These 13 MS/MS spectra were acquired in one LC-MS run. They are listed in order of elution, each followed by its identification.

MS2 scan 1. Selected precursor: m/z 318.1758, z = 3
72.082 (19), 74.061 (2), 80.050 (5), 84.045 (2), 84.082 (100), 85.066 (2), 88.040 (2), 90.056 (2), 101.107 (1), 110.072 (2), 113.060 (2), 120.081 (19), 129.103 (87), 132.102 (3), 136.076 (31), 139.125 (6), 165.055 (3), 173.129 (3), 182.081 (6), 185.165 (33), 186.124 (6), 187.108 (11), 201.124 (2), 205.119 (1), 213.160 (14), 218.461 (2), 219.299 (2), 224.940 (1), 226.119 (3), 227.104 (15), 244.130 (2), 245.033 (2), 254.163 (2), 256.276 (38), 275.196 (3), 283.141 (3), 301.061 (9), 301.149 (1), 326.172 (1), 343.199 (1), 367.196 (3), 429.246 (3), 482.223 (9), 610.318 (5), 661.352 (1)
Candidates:
1. KDVKDGKY - 99%
Annotation: 72.082: immonium V; 84.082: immonium K-17; 88.040: immonium D; 101.107: a1; 136.076: immonium Y; 182.081: y1; 226.119: b2-18; 227.104: b2-17; 244.130: b2; 301.149: KDG internal; 326.172: b3-17; 343.199: b3; 367.196: y3; 429.246: KDGK internal; 482.223: y4; 610.318: y5

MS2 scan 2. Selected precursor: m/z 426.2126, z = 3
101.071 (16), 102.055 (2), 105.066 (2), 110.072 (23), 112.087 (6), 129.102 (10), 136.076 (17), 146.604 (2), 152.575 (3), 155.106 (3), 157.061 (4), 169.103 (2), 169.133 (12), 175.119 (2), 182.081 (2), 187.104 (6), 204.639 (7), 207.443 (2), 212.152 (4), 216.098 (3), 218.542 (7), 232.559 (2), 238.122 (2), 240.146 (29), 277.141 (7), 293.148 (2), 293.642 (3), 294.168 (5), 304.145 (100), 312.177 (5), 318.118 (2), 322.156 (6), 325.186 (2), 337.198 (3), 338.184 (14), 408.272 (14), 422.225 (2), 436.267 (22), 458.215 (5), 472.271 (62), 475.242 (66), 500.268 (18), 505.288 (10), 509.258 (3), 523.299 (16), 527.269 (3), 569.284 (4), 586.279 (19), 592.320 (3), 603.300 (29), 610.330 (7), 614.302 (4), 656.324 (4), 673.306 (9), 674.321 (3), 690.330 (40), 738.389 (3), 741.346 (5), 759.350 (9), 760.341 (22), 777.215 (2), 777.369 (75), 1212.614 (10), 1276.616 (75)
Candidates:
1. RM[+15.9949]PVSSQHRY - 99%
Annotation: 101.071: immonium Q; 110.072: immonium H; 112.087: immonium R-17; 136.076: immonium Y; 152.575: b2^2; 182.081: y1; 216.098: SQ internal; 238.122: y3^2; 240.146: b2-64; 293.642: y4-17^2; 294.168: HR internal; 304.145: b2; 337.198: b3-64; 338.184: y2; 422.225: QHR internal; 436.267: b4-64; 458.215: y3-17; 472.271: a4; 475.242: y3; 500.268: b4; 509.258: SQHR internal; 523.299: b5-64; 569.284: b5-18; 586.279: y4-17; 603.300: y4; 610.330: b6-64; 656.324: b6-18; 673.306: y5-17; 674.321: b6; 690.330: y5; 738.389: b7-64; 759.350: y6-18; 760.341: y6-17; 777.369: y6; 1276.616: parent

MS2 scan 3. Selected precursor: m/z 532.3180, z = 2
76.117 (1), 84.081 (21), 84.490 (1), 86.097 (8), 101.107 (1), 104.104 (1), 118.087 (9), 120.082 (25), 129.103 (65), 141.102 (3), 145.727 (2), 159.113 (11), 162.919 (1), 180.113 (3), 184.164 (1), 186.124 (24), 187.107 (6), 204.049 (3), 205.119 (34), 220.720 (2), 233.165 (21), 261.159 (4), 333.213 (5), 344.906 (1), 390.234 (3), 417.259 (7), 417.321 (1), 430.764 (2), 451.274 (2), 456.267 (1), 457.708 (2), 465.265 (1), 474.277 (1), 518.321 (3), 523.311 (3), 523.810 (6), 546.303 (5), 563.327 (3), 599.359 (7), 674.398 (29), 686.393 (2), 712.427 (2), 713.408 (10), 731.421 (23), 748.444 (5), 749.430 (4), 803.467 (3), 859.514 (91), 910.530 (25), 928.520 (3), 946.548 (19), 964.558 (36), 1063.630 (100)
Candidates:
1. FIREKGKSV - 99%
Annotation: 84.081: immonium K-17; 86.097: immonium L/I; 101.107: immonium K; 118.087: y1; 120.082: immonium F; 186.124: KG internal; 187.107: y2-18; 205.119: y2; 233.165: a2; 261.159: b2; 333.213: y3; 390.234: y4; 417.259: b3; 465.265: b8-17^2; 523.311: parent-18^2; 523.810: parent-17^2; 546.303: b4; 674.398: b5; 713.408: b6-18; 731.421: b6; 803.467: y7; 859.514: b7; 946.548: b8; 1063.630: parent

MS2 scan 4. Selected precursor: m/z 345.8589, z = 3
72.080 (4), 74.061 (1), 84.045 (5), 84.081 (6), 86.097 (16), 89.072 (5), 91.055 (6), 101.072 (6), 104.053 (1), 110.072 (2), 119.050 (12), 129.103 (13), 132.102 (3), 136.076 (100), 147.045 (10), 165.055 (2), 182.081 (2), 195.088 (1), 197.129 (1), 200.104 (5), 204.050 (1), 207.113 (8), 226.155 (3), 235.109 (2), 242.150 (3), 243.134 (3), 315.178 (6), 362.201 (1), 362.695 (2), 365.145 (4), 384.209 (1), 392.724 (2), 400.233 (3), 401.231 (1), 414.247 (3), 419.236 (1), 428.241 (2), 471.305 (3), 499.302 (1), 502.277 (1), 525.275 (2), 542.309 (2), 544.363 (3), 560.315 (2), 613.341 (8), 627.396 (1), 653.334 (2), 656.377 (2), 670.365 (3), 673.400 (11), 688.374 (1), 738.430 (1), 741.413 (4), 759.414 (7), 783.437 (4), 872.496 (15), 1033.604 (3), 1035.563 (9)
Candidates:
1. YAQERKQL - 99%
Annotation: 84.045: immonium E-18; 84.081: immonium K-17; 86.097: immonium L/I; 101.072: immonium Q; 132.102: y1; 136.076: immonium Y; 200.104: AQ internal; 207.113: a2; 235.109: b2; 242.150: y2-18; 243.134: y2-17; 392.724: y6-17^2; 401.231: y6^2; 414.247: ERK internal; 428.241: y7-17^2; 542.309: QERK internal; 544.363: y4; 656.377: y5-17; 673.400: y5; 783.437: y6-18; 872.496: y7; 1035.563: parent

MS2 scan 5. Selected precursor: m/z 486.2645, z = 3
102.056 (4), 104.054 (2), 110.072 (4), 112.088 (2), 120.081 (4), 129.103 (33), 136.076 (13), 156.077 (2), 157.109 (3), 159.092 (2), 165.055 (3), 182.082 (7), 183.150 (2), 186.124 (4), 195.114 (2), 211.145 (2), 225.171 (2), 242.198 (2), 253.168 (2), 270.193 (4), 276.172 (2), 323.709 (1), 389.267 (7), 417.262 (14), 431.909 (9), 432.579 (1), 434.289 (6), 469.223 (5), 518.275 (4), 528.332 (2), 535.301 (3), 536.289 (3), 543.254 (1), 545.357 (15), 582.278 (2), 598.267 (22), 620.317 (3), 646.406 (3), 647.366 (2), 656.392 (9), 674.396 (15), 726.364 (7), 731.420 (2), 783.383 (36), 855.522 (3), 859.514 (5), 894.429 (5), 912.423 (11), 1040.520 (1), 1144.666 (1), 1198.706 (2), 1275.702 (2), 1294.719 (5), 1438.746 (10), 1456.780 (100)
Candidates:
1. RLFKEGKERMY - 99%
Annotation: 102.056: immonium E; 104.054: immonium M; 112.088: immonium R-17; 120.081: immonium F; 136.076: immonium Y; 182.082: y1; 186.124: GK internal; 242.198: a2; 253.168: b2-17; 270.193: b2; 276.172: FK internal; 389.267: a3; 417.262: b3; 469.223: y3; 528.332: b4-17; 545.357: b4; 598.267: y4; 646.406: a5; 656.392: b5-18; 674.396: b5; 726.364: y5; 731.420: b6; 783.383: y6; 859.514: b7; 912.423: y7; 1040.520: y8; 1144.666: b9; 1275.702: b10; 1456.780: parent

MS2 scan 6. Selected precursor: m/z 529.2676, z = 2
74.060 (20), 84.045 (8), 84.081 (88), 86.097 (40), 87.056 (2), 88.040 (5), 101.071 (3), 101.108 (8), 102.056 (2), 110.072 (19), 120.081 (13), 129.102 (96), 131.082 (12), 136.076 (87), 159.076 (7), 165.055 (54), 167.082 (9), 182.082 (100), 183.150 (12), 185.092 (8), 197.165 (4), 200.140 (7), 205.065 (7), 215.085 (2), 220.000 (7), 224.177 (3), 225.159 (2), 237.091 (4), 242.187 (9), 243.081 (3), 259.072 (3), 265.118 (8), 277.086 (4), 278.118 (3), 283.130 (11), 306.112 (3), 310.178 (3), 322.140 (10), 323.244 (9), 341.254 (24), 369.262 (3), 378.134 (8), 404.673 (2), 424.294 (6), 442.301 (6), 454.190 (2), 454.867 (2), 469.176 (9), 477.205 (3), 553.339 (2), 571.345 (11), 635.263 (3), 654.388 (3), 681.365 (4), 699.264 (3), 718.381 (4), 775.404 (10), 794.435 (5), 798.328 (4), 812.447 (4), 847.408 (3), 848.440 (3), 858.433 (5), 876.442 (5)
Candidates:
1. KLVTEM[+15.9949]GTY - 99%
Annotation: 74.060: immonium T; 84.045: immonium E-18; 84.081: immonium K-17; 86.097: immonium L/I; 101.108: a1; 102.056: immonium E; 131.082: GT-28 internal; 136.076: immonium Y; 159.076: GT internal; 182.082: y1; 205.065: M[+15.9949]G internal; 224.177: b2-18; 225.159: b2-17; 242.187: b2; 265.118: y2-18; 277.086: EM[+15.9949] internal; 283.130: y2; 306.112: M[+15.9949]GT internal; 322.140: y3-18; 323.244: b3-18; 341.254: b3; 378.134: TEM[+15.9949] internal; 424.294: b4-18; 442.301: b4; 469.176: y4-18; 477.205: VTEM[+15.9949] internal; 553.339: b5-18; 571.345: b5; 699.264: y6-18; 718.381: b6; 775.404: b7; 798.328: y7-18; 812.447: b8-64; 858.433: b8-18; 876.442: b8

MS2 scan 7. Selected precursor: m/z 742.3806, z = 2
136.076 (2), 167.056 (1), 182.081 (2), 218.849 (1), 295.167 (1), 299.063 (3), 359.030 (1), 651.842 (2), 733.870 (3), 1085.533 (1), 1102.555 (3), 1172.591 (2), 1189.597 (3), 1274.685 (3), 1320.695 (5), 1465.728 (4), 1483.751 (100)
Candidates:
1. RQRSLSTSGESLY - 90%
Annotation: 136.076: immonium Y; 182.081: y1; 295.167: y2; 651.842: b12^2; 733.870: parent-17^2; 1085.533: b10-17; 1102.555: b10; 1189.597: b11; 1483.751: parent

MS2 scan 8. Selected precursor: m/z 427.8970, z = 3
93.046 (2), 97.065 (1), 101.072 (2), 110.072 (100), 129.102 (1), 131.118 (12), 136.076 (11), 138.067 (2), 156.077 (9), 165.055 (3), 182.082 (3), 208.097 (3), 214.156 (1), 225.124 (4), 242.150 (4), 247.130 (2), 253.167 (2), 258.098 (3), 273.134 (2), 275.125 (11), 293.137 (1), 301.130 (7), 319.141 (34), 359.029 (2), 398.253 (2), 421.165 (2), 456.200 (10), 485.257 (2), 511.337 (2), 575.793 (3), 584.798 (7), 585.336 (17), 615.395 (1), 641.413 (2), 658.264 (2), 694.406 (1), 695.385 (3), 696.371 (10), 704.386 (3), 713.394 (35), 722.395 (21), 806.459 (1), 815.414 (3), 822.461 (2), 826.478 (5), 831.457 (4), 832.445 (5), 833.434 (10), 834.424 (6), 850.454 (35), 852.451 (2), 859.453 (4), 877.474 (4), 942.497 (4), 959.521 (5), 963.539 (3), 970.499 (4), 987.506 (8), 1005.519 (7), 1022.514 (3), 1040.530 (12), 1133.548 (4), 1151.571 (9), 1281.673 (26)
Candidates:
1. IQLRISDHHY - 99%
Annotation: 101.072: immonium Q; 110.072: immonium H; 136.076: immonium Y; 182.082: y1; 214.156: a2; 225.124: b2-17; 242.150: b2; 247.130: HH-28 internal; 275.125: HH internal; 301.130: y2-18; 319.141: y2; 398.253: QLR internal; 456.200: y3; 511.337: b4; 575.793: y9-18^2; 584.798: y9^2; 658.264: y5; 826.478: b7; 963.539: b8; 1022.514: y8-18; 1040.530: y8; 1151.571: y9-17; 1281.673: parent

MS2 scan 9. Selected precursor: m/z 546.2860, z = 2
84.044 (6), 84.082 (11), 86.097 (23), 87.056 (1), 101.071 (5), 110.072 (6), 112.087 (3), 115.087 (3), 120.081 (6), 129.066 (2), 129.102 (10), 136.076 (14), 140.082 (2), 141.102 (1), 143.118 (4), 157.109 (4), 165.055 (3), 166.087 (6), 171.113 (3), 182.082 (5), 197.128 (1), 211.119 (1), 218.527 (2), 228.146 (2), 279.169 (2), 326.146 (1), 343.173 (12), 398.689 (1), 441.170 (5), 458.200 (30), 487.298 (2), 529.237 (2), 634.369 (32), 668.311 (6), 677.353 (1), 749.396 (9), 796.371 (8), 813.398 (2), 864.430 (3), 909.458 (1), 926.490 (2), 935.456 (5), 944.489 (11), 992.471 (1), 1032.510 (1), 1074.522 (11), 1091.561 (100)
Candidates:
1. RADDARQLF - 99%
Annotation: 84.044: immonium Q-17; 86.097: immonium L/I; 101.071: immonium Q; 112.087: immonium R-17; 120.081: immonium F; 166.087: y1; 211.119: b2-17; 228.146: b2; 279.169: y2; 326.146: b3-17; 343.173: b3; 398.689: b7-17^2; 441.170: b4-17; 458.200: b4; 529.237: b5; 634.369: y5; 668.311: b6-17; 749.396: y6; 796.371: b7-17; 813.398: b7; 864.430: y7; 909.458: b8-17; 926.490: b8; 935.456: y8; 1091.561: parent

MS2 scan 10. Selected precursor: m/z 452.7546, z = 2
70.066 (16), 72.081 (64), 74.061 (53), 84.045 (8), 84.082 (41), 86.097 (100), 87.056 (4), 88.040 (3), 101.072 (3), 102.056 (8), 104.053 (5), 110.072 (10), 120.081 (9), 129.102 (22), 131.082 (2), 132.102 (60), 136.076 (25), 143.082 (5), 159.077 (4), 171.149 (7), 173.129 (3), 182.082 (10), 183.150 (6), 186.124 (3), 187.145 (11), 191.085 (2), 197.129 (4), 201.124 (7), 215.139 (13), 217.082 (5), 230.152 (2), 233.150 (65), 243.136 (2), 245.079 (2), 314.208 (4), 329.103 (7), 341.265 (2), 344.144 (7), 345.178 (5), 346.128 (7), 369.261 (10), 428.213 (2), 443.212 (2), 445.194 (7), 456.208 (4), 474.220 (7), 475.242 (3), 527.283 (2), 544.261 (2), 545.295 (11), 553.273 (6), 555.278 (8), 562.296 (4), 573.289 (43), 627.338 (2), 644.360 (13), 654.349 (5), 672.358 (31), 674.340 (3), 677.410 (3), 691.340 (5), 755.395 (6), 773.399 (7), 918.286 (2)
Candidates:
1. KTDEVVTL - 99%
Annotation: 72.081: immonium V; 74.061: immonium T; 84.045: immonium E-18; 84.082: immonium K-17; 86.097: immonium L/I; 88.040: immonium D; 102.056: immonium E; 132.102: y1; 173.129: VT-28 internal; 201.124: VT internal; 215.139: y2-18; 217.082: TD internal; 230.152: b2; 233.150: y2; 245.079: DE internal; 314.208: y3-18; 344.144: DEV internal; 345.178: b3; 346.128: TDE internal; 443.212: DEVV internal; 445.194: TDEV internal; 456.208: b4-18; 474.220: b4; 545.295: a5; 555.278: b5-18; 573.289: b5; 644.360: a6; 654.349: b6-18; 672.358: b6; 755.395: b7-18; 773.399: b7

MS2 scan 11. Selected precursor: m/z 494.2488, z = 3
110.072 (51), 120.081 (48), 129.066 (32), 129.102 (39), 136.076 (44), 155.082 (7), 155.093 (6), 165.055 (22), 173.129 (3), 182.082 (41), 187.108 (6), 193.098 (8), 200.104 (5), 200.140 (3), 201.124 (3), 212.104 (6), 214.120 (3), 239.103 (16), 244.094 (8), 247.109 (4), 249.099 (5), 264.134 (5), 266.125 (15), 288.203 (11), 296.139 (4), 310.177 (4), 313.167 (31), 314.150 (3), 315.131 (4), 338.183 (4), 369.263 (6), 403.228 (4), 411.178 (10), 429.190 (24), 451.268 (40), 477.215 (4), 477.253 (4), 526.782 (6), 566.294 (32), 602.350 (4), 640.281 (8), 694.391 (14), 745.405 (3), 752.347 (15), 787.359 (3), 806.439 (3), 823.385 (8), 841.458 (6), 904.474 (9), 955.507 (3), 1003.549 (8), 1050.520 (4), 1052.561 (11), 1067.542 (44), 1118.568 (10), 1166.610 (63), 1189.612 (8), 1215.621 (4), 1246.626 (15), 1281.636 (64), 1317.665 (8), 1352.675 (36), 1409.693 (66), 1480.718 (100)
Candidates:
1. HQYPNFKDIRY - 99%
Annotation: 110.072: immonium H; 120.081: immonium F; 136.076: immonium Y; 182.082: y1; 249.099: b2-17; 266.125: b2; 338.183: y2; 411.178: b3-18; 429.190: b3; 451.268: y3; 526.782: y8^2; 566.294: y4; 640.281: b5; 694.391: y5; 787.359: b6; 841.458: y6; 955.507: y7; 1052.561: y8; 1215.621: y9

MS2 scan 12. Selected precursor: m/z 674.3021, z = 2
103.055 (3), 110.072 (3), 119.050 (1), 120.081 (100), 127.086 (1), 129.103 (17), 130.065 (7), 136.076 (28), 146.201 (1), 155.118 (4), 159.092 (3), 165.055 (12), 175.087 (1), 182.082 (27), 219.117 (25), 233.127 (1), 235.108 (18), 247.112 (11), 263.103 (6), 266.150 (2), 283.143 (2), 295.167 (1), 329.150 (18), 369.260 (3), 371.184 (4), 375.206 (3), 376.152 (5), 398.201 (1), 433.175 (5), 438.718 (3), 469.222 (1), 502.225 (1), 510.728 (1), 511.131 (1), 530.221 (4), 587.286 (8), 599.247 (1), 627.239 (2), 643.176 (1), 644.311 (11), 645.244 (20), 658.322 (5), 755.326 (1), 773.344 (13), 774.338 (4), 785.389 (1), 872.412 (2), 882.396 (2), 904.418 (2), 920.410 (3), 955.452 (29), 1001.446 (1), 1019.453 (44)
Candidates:
1. M[+15.9949]VKPDGPYDFY - 99%
Annotation: 120.081: immonium F; 136.076: immonium Y; 182.082: y1; 219.117: a2; 235.108: DF-28 internal; 247.112: b2; 263.103: DF internal; 329.150: y2; 371.184: b7^2; 375.206: b3; 376.152: PYD internal; 433.175: DGPY internal; 587.286: b5; 644.311: b6; 904.418: b8; 955.452: b9-64; 1001.446: b9-18; 1019.453: b9

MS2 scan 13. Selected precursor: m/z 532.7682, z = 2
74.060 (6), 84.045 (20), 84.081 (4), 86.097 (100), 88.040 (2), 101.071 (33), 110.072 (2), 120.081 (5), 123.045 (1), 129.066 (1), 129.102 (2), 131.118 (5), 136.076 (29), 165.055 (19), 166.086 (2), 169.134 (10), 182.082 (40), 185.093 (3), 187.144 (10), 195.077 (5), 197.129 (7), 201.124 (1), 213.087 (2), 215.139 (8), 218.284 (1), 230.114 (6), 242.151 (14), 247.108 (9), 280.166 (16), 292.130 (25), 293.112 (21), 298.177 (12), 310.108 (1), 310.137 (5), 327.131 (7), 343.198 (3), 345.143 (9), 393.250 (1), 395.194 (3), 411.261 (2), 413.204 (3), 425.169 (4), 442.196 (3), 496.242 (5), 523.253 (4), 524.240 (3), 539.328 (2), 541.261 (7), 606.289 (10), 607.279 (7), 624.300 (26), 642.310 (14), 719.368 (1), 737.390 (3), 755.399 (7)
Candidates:
1. QTDPVTLQY - 99%
Annotation: 74.060: immonium T; 84.045: immonium Q-17; 86.097: immonium L/I; 88.040: immonium D; 101.071: a1; 136.076: immonium Y; 169.134: PV-28 internal; 182.082: y1; 187.144: TL-28 internal; 197.129: PV internal; 201.124: VT internal; 213.087: b2-17; 215.139: TL internal; 230.114: b2; 242.151: LQ internal; 280.166: PVT-18 internal; 292.130: y2-18; 293.112: y2-17; 298.177: PVT internal; 310.137: y2; 327.131: b3-18; 343.198: TLQ internal; 345.143: b3; 411.261: PVTL internal; 413.204: TDPV internal; 425.169: b4-17; 442.196: b4; 523.253: b5-18; 524.240: b5-17; 541.261: b5; 624.300: b6-18; 642.310: b6; 737.390: b7-18; 755.399: b7

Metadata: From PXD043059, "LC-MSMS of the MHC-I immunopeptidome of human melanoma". Sample organism: Homo sapiens. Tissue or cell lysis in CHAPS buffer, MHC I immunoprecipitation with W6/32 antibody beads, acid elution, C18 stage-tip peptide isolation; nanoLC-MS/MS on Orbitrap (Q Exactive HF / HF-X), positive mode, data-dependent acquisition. Sample details: extract: MHC class I immunoprecipitated peptides. No protease was added before measurement.